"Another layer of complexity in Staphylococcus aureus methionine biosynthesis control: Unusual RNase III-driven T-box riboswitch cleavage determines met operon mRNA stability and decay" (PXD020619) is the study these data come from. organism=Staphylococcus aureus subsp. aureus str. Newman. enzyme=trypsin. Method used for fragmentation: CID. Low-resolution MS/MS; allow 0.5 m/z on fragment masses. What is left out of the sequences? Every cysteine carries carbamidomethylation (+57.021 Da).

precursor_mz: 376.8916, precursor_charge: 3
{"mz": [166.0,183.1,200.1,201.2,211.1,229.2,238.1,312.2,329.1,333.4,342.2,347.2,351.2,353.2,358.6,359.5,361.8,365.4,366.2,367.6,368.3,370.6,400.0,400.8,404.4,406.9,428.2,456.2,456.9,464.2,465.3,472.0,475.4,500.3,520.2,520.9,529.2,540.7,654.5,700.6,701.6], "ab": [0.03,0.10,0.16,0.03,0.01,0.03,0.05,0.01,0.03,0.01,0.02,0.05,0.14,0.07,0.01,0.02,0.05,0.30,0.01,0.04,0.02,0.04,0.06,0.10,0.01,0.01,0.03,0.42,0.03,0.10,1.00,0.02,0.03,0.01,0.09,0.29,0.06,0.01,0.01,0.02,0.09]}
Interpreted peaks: y4 = 475.4; y6 = 701.6; y6^2 = 351.2; y7^2 = 400.8; y8^2 = 465.3; b2 = 200.1; b3 = 329.1; b4 = 428.2; y6-H2O^2 = 342.2; y8-H2O^2 = 456.2; y9-H2O^2 = 520.2; b2-NH3 = 183.1
Assignment: AQEVPEAIK(+8.01)K(+8.01)
Match confidence: 99%
Theoretical neutral mass: 1127.6521 Da
Precursor mass error: +0.8 ppm
Bond coverage: 4 of 9
Taxon: Staphylococcus aureus
Precursor neutral mass: 1127.653 Da
Order not fixed by the main ion series: A1-Q2, P5-E6, A7-K10